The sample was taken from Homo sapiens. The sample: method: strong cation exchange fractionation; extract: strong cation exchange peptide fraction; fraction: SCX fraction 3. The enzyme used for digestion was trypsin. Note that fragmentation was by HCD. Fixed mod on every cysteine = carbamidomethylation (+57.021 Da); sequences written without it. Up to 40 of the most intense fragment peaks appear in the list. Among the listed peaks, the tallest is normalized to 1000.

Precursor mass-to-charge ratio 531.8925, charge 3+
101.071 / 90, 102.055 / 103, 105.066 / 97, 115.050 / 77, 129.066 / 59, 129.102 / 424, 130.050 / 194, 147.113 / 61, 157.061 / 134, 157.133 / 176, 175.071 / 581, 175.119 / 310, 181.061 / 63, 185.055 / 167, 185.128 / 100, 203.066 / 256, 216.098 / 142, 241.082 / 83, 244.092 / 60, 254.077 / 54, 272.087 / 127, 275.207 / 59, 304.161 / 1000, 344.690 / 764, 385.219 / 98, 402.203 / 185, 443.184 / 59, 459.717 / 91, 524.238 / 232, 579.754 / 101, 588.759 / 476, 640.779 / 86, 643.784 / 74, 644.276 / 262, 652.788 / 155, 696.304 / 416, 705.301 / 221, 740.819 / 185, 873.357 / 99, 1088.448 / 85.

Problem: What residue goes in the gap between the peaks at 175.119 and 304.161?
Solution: A difference of 129.042 is observed; it matches glutamate (E), residue mass 129.043.

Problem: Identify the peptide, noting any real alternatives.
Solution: DSSQEEDDIRDER, very high

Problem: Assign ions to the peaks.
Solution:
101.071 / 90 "imm Q", 102.055 / 103 "imm E", 105.066 / 97 "unknown", 115.050 / 77 "unknown", 129.066 / 59 "unknown", 129.102 / 424 "unknown", 130.050 / 194 "unknown", 147.113 / 61 "unknown", 157.061 / 134 "unknown", 157.133 / 176 "unknown", 175.071 / 581 "a2+", 175.119 / 310 "y1+", 181.061 / 63 "unknown", 185.055 / 167 "b2-H2O+", 185.128 / 100 "unknown", 203.066 / 256 "b2+", 216.098 / 142 "SQ internal", 241.082 / 83 "unknown", 244.092 / 60 "unknown", 254.077 / 54 "unknown", 272.087 / 127 "b3-H2O+", 275.207 / 59 "unknown", 304.161 / 1000 "y2+", 344.690 / 764 "y5++", 385.219 / 98 "DIR internal", 402.203 / 185 "y6++", 443.184 / 59 "unknown", 459.717 / 91 "y7++", 524.238 / 232 "y8++", 579.754 / 101 "y9-H2O++", 588.759 / 476 "y9++", 640.779 / 86 "unknown", 643.784 / 74 "y10-H2O++", 644.276 / 262 "y10-NH3++", 652.788 / 155 "y10++", 696.304 / 416 "y11++", 705.301 / 221 "unknown", 740.819 / 185 "unknown", 873.357 / 99 "unknown", 1088.448 / 85 "unknown".

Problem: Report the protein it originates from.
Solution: Zinc finger protein 711 (ZNF711, Q9Y462), residues 297 to 309.

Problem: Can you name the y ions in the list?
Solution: y1, y2, y5, y6, y7, y8, y9, y10 and y11.

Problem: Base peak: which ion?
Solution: The ion y2+ accounts for m/z 304.161: the last 2 residues (ER), charge 1+.